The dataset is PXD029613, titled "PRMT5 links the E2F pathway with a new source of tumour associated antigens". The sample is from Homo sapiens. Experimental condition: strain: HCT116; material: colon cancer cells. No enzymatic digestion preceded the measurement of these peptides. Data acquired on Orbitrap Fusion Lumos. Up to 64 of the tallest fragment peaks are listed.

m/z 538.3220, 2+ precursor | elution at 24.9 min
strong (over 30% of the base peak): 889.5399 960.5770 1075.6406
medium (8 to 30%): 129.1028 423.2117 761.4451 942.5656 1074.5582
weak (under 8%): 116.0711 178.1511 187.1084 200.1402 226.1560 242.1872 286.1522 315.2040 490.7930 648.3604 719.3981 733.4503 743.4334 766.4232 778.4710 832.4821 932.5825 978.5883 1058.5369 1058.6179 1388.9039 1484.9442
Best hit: REHPKLKAP
Match probability: 99%
PTMs: none | Theoretical neutral mass: 1074.6298 Da | Precursor error: -0.3 ppm
Fragment matches: 1075.6406 [precursor] | 960.5770 [b8] | 889.5399 [b7] | 942.5656 [b8-H2O] | 761.4451 [b6] | 423.2117 [b3] | 648.3604 [b5] | 932.5825 [a8] | 187.1084 [y2] | 743.4334 [b6-H2O] | 226.1560 [int. PK] | 116.0711 [y1] | 315.2040 [y3] | 242.1872 [int. KL] | 200.1402 [int. KA] | 733.4503 [a6] | 286.1522 [b2]